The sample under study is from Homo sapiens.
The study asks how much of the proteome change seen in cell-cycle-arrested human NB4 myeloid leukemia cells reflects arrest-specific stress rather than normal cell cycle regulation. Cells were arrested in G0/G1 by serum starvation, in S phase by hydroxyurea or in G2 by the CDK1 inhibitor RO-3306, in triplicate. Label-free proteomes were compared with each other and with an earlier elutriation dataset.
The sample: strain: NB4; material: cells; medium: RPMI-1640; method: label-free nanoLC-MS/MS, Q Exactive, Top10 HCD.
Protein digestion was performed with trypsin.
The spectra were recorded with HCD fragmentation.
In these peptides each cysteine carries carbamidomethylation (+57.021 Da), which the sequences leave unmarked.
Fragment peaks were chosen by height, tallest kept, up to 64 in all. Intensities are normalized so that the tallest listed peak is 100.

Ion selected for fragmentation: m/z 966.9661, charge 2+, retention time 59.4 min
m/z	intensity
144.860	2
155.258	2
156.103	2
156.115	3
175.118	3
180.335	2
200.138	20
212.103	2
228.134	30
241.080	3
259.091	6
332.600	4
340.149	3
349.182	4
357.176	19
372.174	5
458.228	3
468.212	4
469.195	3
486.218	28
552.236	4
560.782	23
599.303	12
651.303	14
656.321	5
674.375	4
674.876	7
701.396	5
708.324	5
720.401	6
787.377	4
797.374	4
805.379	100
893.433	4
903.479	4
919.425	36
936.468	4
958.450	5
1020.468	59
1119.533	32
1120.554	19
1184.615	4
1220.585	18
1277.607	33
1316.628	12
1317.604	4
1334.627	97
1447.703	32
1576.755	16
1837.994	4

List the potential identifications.
NLEQ[+0.9840]LGGTVTNPGGSGTSSR (0.99)

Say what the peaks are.
175.12: y1, 200.14: a2, 212.10: internal-NP, 228.13: b2, 241.08: internal-EQ[+0.9840]-18, 259.09: internal-EQ[+0.9840], 340.15: b3-17, 349.18: y3, 357.18: b3, 372.17: internal-LEQ[+0.9840], 468.21: b4-18, 469.20: b4-17, 486.22: b4, 599.30: b5, 651.30: y7, 656.32: b6, 708.32: y8, 805.38: y9, 919.43: y10, 958.45: prec-17^2+, 1020.47: y11, 1119.53: y12, 1220.59: y13, 1277.61: y14, 1317.60: y15-17, 1334.63: y15, 1447.70: y16, 1576.76: y17

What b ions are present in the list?
b2, b3, b4, b5 and b6.